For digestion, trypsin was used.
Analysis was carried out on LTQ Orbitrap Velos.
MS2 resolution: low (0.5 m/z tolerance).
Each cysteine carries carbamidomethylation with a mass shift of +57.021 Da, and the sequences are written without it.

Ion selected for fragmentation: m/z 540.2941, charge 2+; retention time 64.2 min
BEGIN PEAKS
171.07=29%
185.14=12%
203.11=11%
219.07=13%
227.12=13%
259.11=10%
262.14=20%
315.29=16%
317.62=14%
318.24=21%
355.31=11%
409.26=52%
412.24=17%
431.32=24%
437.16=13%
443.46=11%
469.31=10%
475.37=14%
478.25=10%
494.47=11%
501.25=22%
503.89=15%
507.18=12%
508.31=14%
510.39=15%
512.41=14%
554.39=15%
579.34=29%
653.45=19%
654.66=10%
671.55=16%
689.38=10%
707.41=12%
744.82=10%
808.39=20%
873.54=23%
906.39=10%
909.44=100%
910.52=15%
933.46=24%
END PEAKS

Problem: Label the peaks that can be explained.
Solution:
y2 +DK 262.14
y3 +F 409.26
y4 +V 508.31
y5 +A 579.34
y6 +Q 707.41
y7 +T 808.39
y8 +T 909.44
b2 +AV 171.07
b5 +TTQ 501.25
b9 933.46
y6-H2O 689.38
b6-H2O 554.39
b7-H2O 653.45
y8 isotope 910.52

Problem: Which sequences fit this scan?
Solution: AVTTQAVFDK
Confidence in the match: very strong, 99%

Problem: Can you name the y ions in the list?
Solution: y2, y3, y4, y5, y6, y7 and y8.

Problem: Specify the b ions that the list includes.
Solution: b2, b5 and b9.